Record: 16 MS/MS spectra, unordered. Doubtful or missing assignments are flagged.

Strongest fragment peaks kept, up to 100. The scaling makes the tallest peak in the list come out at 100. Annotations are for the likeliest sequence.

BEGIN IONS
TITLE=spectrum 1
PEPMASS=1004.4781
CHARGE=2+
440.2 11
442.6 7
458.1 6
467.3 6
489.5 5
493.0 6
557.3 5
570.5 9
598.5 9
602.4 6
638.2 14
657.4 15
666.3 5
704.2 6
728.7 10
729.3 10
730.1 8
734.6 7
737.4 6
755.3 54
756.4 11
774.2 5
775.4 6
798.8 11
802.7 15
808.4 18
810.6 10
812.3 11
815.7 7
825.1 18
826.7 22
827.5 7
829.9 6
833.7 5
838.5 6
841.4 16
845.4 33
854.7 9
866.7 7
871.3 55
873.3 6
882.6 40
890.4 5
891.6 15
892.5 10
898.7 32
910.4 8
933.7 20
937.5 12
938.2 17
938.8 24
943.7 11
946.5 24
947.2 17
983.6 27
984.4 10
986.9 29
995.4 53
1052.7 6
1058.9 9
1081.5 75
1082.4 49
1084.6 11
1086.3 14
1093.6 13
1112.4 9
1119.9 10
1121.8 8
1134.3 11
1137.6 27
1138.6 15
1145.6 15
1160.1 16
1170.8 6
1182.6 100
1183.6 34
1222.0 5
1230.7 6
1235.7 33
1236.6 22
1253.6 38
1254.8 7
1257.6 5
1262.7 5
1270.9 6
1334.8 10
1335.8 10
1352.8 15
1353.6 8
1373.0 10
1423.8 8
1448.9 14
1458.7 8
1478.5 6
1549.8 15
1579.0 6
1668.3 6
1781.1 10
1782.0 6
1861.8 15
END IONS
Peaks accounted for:
557.3	a6
638.2	b7-18
737.4	b8-18
755.3	b8
756.4	b8 13C
774.2	y6
808.4	b9-18
826.7	b9
871.3	y7
882.6	y17-18^2 or b18-98^2
891.6	y17^2
983.6	y9-98
995.4	p-18^2
1081.5	y9
1082.4	y9 13C
1084.6	y10-98
1137.6	b12
1138.6	b12 13C
1182.6	y10
1183.6	y10 13C
1253.6	y11
1352.8	y12
1423.8	y13
1549.8	y15-18
1861.8	b18
Putative peptide: LIDVGSAVATPLPTS(+79.97)DEDK, probability 0.70; alternatively LIDVGSAVATPLPT(+79.97)SDEDK, probability 0.30

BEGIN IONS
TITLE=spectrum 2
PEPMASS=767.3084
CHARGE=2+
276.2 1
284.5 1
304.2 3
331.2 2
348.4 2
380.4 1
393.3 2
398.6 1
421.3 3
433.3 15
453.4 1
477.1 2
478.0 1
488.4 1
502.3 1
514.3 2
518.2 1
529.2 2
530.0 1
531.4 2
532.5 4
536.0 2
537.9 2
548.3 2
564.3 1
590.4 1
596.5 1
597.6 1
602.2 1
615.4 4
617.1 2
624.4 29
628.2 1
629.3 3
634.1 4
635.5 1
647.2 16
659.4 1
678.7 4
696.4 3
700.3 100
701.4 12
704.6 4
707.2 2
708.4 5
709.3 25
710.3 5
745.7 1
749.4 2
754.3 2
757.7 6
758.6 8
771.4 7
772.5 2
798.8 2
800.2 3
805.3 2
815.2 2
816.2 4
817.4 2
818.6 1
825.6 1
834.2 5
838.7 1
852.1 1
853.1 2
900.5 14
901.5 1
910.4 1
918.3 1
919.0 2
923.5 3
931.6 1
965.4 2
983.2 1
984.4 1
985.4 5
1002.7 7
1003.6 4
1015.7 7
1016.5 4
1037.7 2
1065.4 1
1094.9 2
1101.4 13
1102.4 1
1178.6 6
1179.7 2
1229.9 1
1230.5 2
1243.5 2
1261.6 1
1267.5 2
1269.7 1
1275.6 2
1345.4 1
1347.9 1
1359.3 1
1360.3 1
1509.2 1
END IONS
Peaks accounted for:
304.2	y2
421.3	b4-98
433.3	y3
532.5	y4
624.4	y11-98^2
634.1	b5
700.3	y6
701.4	y6 13C
758.6	p-18^2
771.4	y7
772.5	y7 13C
816.2	b7-18
817.4	b7-18 13C
834.2	b7
900.5	y8
901.5	y8 13C
1015.7	y9
1101.4	b10
1102.4	b10 13C
1178.6	y10
1179.7	y10 13C
1261.6	b12-98
Putative peptide: TSS(+79.97)YDEAPAVEER, probability 0.60; alternatively T(+79.97)SSYDEAPAVEER, probability 0.20; alternatively TS(+79.97)SYDEAPAVEER, probability 0.15

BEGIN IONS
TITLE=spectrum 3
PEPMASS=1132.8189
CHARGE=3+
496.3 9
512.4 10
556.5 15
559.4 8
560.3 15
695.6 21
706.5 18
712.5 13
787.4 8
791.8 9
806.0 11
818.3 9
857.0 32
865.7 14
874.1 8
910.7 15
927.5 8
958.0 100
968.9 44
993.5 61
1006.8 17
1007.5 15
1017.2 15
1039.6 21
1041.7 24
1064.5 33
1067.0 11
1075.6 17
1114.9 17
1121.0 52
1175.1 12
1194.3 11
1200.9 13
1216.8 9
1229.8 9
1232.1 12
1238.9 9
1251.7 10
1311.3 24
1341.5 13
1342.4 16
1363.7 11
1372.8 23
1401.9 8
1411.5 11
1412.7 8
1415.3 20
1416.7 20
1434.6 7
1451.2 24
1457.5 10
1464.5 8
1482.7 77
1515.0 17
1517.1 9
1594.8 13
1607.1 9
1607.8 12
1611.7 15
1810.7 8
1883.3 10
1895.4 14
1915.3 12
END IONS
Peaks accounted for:
496.3	y4
512.4	b6-98
695.6	y7
712.5	b8-98
968.9	y10
1039.6	y11
1064.5	y24^2
1251.7	b13-18
1341.5	y15
1451.2	b33^2
1464.5	b16-18
1482.7	b16
1611.7	b36^2
1810.7	y20-17
Putative peptide: TAS(+79.97)QAAEAADSSVAAASQSEAASSGAADTGAGASAYR, probability 0.45; alternatively T(+79.97)ASQAAEAADSSVAAASQSEAASSGAADTGAGASAYR, probability 0.20; alternatively TASQAAEAADS(+79.97)SVAAASQSEAASSGAADTGAGASAYR, probability 0.15; alternatively TASQAAEAADSS(+79.97)VAAASQSEAASSGAADTGAGASAYR, probability 0.10

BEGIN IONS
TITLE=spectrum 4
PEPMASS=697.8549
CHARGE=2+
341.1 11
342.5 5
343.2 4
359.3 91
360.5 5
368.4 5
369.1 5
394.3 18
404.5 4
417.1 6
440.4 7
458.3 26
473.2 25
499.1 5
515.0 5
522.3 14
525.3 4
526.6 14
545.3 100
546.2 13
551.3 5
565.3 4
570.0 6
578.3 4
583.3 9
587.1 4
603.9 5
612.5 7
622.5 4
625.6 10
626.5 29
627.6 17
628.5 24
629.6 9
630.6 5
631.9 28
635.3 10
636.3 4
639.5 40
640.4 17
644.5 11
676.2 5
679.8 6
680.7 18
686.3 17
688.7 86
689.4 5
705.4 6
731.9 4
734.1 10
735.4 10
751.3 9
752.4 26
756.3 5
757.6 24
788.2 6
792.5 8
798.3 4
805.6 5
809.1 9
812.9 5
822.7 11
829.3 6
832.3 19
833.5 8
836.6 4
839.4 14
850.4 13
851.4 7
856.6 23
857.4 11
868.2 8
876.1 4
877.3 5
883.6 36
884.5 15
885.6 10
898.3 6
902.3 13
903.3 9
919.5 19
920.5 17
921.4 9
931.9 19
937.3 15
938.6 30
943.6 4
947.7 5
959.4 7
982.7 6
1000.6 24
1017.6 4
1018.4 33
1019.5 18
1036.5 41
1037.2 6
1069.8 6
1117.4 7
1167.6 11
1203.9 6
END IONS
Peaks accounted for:
359.3	y3
440.4	y4-18
458.3	y4
522.3	b5-17
545.3	y5
546.2	y5 13C
639.5	y12-18^2
644.5	y6
688.7	p-18^2
751.3	b7
752.4	b8-98
757.6	y7
839.4	b9-98
850.4	b8
851.4	b8 13C
856.6	y8
919.5	b9-18
938.6	b10-98
943.6	y9
982.7	y10-18
1000.6	y10
1018.4	b10-18
1019.5	b10-18 13C
1036.5	b10
1167.6	y11
Putative peptide: VQS(+79.97)GSVLVSVPSR, probability 0.95
Elemental formula: C56H100N17O22P
Intensity explained: 49%
Cleavages seen: 9 of 12
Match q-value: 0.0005
Order taken from the database: V1-Q2, P11-R13

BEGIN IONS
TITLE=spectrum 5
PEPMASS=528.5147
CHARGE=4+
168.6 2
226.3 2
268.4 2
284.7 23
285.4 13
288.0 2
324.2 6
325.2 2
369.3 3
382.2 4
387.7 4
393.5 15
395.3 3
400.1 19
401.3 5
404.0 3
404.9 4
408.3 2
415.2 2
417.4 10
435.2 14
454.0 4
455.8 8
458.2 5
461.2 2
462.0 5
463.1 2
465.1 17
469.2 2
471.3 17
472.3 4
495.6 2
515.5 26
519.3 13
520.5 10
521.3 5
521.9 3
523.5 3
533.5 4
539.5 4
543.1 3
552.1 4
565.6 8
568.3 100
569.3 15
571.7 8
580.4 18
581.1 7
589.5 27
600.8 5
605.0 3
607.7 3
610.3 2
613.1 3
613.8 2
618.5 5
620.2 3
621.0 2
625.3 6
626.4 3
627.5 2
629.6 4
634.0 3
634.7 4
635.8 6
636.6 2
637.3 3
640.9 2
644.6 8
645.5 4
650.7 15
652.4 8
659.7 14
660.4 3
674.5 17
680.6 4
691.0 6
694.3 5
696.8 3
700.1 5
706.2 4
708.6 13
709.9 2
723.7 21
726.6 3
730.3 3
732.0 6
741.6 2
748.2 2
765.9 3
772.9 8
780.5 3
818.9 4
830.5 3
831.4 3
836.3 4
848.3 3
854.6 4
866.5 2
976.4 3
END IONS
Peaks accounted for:
393.5	y11^3
400.1	y3
471.3	y4
472.3	y4 13C
515.5	y15^3 or b16^3
568.3	y5
569.3	y5 13C
571.7	b12^2 or b18^3
580.4	b13-98^2 or y11-18^2
589.5	y11^2
659.7	b15-98^2
674.5	y13^2
708.6	b15^2
723.7	b16-98^2 or y14^2
854.6	y8
Putative peptide: S(+79.97)SGGAKPVVAHADTGKPAPQR, probability 0.50; alternatively SS(+79.97)GGAKPVVAHADTGKPAPQR, probability 0.45

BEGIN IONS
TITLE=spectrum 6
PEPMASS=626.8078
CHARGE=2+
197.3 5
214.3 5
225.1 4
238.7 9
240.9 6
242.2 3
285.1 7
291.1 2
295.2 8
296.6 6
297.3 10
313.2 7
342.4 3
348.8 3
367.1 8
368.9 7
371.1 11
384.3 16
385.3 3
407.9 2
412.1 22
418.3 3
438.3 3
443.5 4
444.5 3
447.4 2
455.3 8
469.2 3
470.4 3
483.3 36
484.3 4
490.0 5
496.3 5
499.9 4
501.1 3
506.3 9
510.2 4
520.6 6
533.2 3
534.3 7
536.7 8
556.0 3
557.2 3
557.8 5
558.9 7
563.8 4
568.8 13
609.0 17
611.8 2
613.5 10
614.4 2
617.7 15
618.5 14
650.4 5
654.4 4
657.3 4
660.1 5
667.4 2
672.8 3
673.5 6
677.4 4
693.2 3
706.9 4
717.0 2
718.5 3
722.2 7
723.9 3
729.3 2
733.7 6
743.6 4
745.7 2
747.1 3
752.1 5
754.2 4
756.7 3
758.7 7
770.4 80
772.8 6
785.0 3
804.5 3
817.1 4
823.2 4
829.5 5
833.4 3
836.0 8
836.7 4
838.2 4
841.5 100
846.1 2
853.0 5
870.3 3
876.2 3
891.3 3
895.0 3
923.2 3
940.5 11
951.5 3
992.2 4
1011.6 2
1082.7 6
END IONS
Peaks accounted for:
295.2	b4-18
313.2	b4
384.3	a5
412.1	b5 or y7-18^2
483.3	b6
484.3	b6 13C
506.3	y9^2
617.7	p-18^2
667.4	b8
770.4	y6
833.4	b10-98
841.5	y7
940.5	y8
1011.6	y9
Putative peptide: VAAAVAPSS(+79.97)PFR, probability 0.75; alternatively VAAAVAPS(+79.97)SPFR, probability 0.25

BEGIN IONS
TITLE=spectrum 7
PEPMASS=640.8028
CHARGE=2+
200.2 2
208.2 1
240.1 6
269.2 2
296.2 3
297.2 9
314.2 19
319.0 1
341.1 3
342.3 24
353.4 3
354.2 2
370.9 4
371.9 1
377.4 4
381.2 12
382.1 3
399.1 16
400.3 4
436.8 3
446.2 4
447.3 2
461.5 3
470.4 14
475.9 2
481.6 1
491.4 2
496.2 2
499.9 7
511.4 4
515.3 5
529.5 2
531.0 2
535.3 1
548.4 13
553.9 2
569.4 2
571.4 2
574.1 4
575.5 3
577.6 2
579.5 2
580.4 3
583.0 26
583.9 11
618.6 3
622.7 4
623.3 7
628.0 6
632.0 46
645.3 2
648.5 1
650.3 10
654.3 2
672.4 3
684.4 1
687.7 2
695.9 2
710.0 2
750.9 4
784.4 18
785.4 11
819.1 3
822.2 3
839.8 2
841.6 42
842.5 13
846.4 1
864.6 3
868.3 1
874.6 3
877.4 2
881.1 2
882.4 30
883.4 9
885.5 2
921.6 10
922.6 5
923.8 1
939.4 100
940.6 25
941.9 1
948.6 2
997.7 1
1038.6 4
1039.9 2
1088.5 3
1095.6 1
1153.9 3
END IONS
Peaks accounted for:
314.2	a5
342.3	b5
381.2	b6-18
382.1	b6-18 13C
399.1	b6
446.2	y4
447.3	y4 13C
470.4	y9^2
515.3	y5-98
548.4	y11^2
632.0	p-18^2
650.3	b9-18
784.4	y8-98
841.6	y9-98
842.5	y9-98 13C
882.4	y8
883.4	y8 13C
921.6	y9-18
922.6	y9-18 13C
939.4	y9
1038.6	y10
1088.5	b13-18
Putative peptide: GGAGVGPTAS(+79.97)GTLR, probability 0.90; alternatively GGAGVGPTASGT(+79.97)LR, probability 0.05; alternatively GGAGVGPT(+79.97)ASGTLR, probability 0.05
Elemental formula: C49H86N17O21P
Intensity explained: 62%
Cleavages seen: 5 of 13
Order taken from the database: G1-A3, P7-S10, G11-R14

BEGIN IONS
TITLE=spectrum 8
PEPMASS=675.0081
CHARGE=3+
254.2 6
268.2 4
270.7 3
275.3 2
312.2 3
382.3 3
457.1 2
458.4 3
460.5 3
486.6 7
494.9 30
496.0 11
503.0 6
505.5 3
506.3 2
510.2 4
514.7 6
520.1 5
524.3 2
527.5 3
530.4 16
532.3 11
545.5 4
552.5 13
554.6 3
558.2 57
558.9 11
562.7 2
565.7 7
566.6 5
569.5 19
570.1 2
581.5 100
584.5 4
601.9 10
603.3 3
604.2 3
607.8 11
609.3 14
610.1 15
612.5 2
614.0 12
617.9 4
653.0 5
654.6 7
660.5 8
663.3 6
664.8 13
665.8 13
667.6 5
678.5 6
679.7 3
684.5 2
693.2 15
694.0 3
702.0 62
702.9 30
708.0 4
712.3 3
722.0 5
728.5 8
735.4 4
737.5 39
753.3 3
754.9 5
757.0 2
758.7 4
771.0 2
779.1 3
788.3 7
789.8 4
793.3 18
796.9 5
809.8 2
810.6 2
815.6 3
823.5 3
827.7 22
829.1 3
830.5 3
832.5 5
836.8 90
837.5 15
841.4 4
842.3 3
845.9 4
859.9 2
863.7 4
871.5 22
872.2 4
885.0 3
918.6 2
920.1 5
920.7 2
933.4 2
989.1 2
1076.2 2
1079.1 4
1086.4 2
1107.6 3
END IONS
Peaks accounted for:
494.9	y9^2
530.4	y10^2
532.3	b5-18
558.2	y17^3 or b12-18^2
581.5	y5
609.3	y12^2
614.0	y18^3
678.5	y6
679.7	y6 13C
693.2	y14-18^2 or y14-17^2
702.0	y14^2
728.5	y15-18^2
737.5	y15^2
827.7	b18-98^2 or y17-18^2
836.8	y17^2
Putative peptide: SPS(+79.97)PTAGQSAAPGRPPLVPR, probability 0.80; alternatively S(+79.97)PSPTAGQSAAPGRPPLVPR, probability 0.20

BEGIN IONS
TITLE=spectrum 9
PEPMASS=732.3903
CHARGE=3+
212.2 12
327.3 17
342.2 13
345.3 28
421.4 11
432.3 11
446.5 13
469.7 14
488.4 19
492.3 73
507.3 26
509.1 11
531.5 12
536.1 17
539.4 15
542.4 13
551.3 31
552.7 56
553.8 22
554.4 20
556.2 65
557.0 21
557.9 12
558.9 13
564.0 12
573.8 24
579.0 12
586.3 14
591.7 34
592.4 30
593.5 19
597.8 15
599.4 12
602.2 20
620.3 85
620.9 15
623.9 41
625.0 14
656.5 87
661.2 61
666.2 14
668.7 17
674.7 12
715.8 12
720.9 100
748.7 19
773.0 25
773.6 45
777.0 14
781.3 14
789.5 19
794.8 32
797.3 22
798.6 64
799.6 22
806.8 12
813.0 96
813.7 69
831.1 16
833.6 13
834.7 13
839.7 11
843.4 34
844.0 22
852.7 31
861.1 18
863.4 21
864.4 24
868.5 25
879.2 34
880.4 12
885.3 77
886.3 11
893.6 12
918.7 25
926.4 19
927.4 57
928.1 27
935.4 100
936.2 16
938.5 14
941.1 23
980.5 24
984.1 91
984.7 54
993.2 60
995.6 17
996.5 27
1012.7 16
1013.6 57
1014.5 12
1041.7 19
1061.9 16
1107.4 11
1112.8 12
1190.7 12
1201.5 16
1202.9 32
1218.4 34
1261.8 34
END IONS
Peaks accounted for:
342.2	y2
345.3	y3-98
421.4	b4
492.3	b5
620.3	b14^2
773.6	b8
798.6	y6
799.6	y6 13C
813.0	b18^2
852.7	y17^2
885.3	y7
886.3	y7 13C
927.4	b20^2
938.5	y8-18
993.2	y20^2
996.5	y9-17
1013.6	y9
1014.5	y9 13C
1041.7	y21^2
Putative peptide: LPPLAPLAPLGAAGASNLQTS(+79.97)R, probability 0.85; alternatively LPPLAPLAPLGAAGASNLQT(+79.97)SR, probability 0.15
Elemental formula: C94H160N27O31P
Intensity explained: 28%
Cleavages seen: 11 of 21
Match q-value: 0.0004
Order taken from the database: P3-L4, P6-A8, P9-A13, N17-L18, Q19-T20, S21-R22

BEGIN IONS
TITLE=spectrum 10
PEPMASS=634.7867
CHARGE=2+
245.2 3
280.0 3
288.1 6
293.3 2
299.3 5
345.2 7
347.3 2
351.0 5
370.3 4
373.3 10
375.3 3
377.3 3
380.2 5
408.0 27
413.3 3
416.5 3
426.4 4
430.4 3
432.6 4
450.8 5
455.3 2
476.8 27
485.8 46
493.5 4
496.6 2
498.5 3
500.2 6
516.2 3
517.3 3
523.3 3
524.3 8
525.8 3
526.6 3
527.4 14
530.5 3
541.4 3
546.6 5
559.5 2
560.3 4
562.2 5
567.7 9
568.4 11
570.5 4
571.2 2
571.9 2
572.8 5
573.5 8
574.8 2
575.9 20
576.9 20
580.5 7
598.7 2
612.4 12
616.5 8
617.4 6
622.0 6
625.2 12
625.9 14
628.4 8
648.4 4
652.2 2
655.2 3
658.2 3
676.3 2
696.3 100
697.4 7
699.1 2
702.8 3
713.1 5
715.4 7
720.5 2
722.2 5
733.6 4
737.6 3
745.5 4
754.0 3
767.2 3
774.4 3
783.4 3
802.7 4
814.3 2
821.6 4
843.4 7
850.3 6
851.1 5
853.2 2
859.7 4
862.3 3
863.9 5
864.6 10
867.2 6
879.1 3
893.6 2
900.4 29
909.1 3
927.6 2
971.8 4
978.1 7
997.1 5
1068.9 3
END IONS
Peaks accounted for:
288.1	y2
373.3	y7-98^2
375.3	y3
408.0	b5-18
485.8	y10-98^2
541.4	y5-98
612.4	b7-18
625.9	p-18^2
696.3	y6
697.4	y6 13C
745.5	y7-98
843.4	y7
900.4	y8
Putative peptide: EAPAGFGPS(+79.97)SLR, probability 0.55; alternatively EAPAGFGPSS(+79.97)LR, probability 0.40

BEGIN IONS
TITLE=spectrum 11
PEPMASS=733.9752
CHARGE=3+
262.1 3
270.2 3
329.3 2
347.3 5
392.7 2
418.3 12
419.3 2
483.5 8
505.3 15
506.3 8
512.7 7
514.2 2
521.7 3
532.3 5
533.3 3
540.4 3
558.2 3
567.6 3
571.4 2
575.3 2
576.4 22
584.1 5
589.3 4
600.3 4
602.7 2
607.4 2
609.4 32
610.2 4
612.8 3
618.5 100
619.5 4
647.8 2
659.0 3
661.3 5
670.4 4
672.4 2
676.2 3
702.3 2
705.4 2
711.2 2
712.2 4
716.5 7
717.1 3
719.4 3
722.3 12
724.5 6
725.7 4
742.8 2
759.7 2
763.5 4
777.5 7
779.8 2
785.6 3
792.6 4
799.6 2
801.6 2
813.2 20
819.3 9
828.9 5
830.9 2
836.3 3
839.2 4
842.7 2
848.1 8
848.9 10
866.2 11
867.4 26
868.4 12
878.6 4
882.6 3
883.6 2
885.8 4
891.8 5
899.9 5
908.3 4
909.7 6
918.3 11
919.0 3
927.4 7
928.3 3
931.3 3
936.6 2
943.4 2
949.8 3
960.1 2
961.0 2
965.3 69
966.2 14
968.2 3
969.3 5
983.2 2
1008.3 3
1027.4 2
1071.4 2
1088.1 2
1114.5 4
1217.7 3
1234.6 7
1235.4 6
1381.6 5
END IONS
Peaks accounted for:
347.3	y3
418.3	y4
419.3	y4 13C
505.3	y5
576.4	y6
618.5	y13^2
813.2	b15^2
819.3	y9
848.1	b16^2 or b7-18
866.2	b7
867.4	b8-98
868.4	b8-98 13C
918.3	b18-18^2
965.3	b8
966.2	b8 13C
1381.6	b12
Putative peptide: S(+79.97)PPPDEYVPDGFDGAASAEAK, probability 0.95
Elemental formula: C93H135N22O38P
Intensity explained: 50%
Cleavages seen: 7 of 20
Order taken from the database: S1-Y7, P9-F12, D13-A15, E19-K21

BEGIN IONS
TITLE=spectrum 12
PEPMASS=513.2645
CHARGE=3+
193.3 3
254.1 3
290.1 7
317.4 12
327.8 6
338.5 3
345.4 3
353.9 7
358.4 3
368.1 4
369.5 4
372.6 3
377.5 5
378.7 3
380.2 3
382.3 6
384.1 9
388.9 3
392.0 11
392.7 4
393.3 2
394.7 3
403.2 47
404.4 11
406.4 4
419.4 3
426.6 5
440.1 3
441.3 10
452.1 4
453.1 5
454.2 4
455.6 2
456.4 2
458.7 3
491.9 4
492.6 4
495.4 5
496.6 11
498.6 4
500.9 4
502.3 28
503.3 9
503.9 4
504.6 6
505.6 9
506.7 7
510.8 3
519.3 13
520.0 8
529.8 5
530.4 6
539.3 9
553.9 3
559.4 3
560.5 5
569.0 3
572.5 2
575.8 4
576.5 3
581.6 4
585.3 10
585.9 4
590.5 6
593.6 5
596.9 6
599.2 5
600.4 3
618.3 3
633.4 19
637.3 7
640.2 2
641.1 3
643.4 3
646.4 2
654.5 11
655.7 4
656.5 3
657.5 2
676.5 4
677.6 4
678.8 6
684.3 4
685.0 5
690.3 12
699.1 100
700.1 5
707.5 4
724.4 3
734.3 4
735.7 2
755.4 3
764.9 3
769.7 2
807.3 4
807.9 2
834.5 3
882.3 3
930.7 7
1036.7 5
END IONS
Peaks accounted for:
290.1	y2
317.4	y5^2
382.3	b4-98
403.2	y3
502.3	y4
503.3	y4 13C
575.8	b11-98^2
585.3	y10-17^2 or y10-18^2
633.4	y5
Putative peptide: AS(+79.97)IQKPVTMVLDR, probability 0.95
Elemental formula: C63H113N18O22PS
Intensity explained: 22%
Cleavages seen: 4 of 12
Order taken from the database: A1-T8, D12-R13

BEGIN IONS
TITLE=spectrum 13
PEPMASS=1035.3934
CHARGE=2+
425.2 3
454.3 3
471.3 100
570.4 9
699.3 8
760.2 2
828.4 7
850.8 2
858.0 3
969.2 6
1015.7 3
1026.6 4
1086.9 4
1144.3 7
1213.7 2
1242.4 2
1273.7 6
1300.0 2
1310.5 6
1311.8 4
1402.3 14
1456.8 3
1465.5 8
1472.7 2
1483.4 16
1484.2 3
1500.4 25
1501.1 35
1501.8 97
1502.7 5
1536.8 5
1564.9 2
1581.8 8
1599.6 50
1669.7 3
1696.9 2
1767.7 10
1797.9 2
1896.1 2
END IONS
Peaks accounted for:
454.3	y4-17
471.3	y4
570.4	y5
699.3	y6
760.2	b7
828.4	y7
858.0	y15-98^2
1026.6	p-18^2
1144.3	b11-98
1242.4	b11
1310.5	y11
1402.3	b13-98
1456.8	y13-98
1483.4	b13-17
1484.2	b13-17 13C
1500.4	b13
1599.6	b14
1669.7	b16-98
1767.7	b16
1797.9	b17-98
Putative peptide: GAEEEEDGS(+79.97)EEEEVPAQR, probability 0.99
Elemental formula: C78H121N22O42P
Intensity explained: 58%
Cleavages seen: 6 of 17
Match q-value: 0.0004
Order taken from the database: G1-D7, G8-E11, P15-A16, Q17-R18

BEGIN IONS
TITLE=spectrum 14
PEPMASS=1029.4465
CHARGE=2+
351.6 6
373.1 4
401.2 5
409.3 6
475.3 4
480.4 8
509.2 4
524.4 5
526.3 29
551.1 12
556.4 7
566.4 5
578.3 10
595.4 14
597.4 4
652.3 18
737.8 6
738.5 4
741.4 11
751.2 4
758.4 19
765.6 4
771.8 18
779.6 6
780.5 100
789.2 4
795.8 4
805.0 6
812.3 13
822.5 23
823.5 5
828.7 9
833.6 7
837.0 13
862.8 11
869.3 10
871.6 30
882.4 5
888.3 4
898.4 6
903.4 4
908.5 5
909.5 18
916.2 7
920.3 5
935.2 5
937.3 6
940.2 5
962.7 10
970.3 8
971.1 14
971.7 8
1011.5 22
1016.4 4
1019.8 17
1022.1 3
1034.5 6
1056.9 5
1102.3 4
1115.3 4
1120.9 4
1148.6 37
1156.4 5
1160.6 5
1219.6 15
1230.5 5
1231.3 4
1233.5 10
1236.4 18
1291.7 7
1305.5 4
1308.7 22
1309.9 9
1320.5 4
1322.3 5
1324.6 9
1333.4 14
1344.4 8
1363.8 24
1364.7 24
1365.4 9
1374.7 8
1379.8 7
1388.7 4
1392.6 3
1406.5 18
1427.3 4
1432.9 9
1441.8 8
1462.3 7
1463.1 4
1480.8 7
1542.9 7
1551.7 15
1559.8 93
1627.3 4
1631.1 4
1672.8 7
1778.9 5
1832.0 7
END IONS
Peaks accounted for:
401.2	b4-98
409.3	y3
551.1	y5
578.3	b5-18
652.3	y6
741.4	b7-98
780.5	y15^2
812.3	b8-98
822.5	y8
823.5	y8 13C
837.0	y16^2
871.6	y17-98^2
882.4	a8
937.3	y9
1016.4	y10-18
1034.5	y10
1148.6	y11
1219.6	y12
1236.4	b11
1308.7	b13-98
1333.4	y13
1388.7	b13-18
1406.5	b13
1480.8	b15-98
1551.7	b16-98
1559.8	y15
1672.8	y16
Putative peptide: AFS(+79.97)LPENANPDGITAAM(+15.99)DK, probability 0.99
Elemental formula: C84H133N22O34PS
Intensity explained: 48%
Cleavages seen: 11 of 18
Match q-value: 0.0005
Order taken from the database: A1-S3, P5-E6, G12-I13, M17-K19

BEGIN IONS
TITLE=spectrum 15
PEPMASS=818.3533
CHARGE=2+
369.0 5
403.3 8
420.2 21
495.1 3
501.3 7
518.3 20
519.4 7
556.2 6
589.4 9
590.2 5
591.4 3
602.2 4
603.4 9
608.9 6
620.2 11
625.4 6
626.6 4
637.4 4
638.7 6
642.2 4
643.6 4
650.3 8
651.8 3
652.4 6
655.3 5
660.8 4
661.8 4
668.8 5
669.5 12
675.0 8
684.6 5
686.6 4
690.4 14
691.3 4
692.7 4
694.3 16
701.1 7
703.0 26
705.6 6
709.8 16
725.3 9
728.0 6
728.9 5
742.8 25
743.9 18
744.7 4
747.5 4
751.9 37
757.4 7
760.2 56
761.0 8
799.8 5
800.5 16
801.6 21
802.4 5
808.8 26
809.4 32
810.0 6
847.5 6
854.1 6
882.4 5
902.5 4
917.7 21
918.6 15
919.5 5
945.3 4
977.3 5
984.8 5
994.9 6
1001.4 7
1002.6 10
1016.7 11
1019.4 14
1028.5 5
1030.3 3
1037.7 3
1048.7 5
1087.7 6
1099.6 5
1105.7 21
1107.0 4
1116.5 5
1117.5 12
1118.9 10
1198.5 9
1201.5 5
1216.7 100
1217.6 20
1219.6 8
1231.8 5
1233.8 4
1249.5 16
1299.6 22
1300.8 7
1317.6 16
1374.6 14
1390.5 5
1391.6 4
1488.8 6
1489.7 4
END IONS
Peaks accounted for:
420.2	y4
501.3	y5-18
669.5	y14-98^2
675.0	y13^2
703.0	b15-98^2
751.9	b15^2
809.4	p-18^2
1019.4	b11-98
1117.5	b11
1198.5	b12-18
1216.7	b12
1217.6	b12 13C
1219.6	b13-98
1249.5	y12
1299.6	b13-18
1300.8	b13-18 13C
1317.6	b13
1374.6	b14
Putative peptide: TVSVGSHS(+79.97)GPQVTGQD, probability 0.90; alternatively TVSVGS(+79.97)HSGPQVTGQD, probability 0.05
Elemental formula: C63H103N20O29P
Intensity explained: 37%
Cleavages seen: 7 of 15
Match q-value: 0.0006
Order taken from the database: T1-S3, G5-Q11

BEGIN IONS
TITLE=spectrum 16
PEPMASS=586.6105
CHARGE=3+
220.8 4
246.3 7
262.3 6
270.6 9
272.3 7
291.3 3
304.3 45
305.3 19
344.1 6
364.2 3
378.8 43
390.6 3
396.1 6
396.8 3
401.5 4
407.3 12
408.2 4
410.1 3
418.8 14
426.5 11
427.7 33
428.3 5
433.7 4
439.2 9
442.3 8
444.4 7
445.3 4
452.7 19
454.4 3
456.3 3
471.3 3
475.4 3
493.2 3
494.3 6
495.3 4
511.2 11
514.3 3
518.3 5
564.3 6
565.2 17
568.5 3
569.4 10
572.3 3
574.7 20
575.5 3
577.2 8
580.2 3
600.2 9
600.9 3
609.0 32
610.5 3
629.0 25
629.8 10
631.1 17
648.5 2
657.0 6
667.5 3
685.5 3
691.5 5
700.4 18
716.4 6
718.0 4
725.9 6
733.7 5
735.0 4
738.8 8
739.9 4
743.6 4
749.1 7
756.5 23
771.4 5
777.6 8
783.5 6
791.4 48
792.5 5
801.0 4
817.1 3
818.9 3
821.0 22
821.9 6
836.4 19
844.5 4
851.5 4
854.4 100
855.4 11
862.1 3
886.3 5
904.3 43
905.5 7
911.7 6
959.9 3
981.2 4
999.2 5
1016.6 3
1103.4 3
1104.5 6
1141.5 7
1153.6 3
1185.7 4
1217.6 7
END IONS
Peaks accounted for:
378.8	y7-98^2
418.8	y7-18^2
427.7	y7^2
452.7	b8^2
565.2	b10^2
600.2	b11-18^2 or b11-17^2
609.0	b11^2
629.0	y5
629.8	y5 13C
631.1	b6
700.4	b13-98^2
791.4	b7
792.5	b7 13C
854.4	y7
855.4	y7 13C
904.3	b8
905.5	b8 13C
Putative peptide: LPGYTVC(+57.02)LPQSLS(+79.97)DK, probability 0.80; alternatively LPGYTVC(+57.02)LPQS(+79.97)LSDK, probability 0.20

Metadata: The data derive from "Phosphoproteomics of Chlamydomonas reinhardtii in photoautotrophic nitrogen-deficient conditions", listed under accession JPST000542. The proteins underwent trypsin digestion. Analysis was carried out on LTQ Orbitrap. Expect fragment mass errors of up to 0.5 m/z.